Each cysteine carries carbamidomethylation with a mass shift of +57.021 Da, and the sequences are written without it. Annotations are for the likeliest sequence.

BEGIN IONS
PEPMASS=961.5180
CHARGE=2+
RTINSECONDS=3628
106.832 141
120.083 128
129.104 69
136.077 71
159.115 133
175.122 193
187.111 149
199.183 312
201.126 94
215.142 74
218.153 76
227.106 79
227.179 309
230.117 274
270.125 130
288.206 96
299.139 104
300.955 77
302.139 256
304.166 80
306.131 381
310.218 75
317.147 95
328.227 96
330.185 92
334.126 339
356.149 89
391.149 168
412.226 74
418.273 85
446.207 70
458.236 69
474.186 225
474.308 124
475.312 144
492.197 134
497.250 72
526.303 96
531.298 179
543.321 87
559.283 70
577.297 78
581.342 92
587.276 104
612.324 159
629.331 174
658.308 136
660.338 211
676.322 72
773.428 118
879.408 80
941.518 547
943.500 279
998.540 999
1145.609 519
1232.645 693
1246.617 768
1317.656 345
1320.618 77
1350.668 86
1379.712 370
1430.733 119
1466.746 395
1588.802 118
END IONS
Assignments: 175.122 (y1) | 304.166 (y2) | 531.298 (y4) | 660.338 (y5) | 773.428 (y6) | 941.518 (y8) | 998.540 (y9) | 1145.609 (y10) | 1232.645 (y11) | 1379.712 (y12) | 1466.746 (y13) | 227.179 (b2) | 328.227 (b3) | 543.321 (b5) | 310.218 (b3-H2O) | 199.183 (a2) | 215.142 (int(LT)) | 230.117 (int(TQ)) | 299.139 (int(TQS-H2O)) | 317.147 (int(TQS)) | 120.083 (Imm-F)
Possible peptides:
1. LLTQSFSFGPALENLER - very strong, 99%
Modifications: none | Error: +14.0 ppm | Share of listed intensity explained: 48% | Bonds covered: 13 of 16 | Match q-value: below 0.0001 | From protein: Septation ring formation regulator EzrA (ezrA, A0AAW8RAJ8) | Organism: Carnobacterium divergens | Precursor neutral mass: 1921.021 Da | Order not fixed by the main ion series: P10-A11, N14-L15

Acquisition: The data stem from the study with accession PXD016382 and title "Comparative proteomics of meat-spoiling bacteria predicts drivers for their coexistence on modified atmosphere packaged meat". Experimental condition: material: bacterial cells; medium: meat simulation medium; time: exponential growth phase. Proteolytic enzyme: trypsin. The instrument in this experiment was Q Exactive HF-X; ions were fragmented by HCD.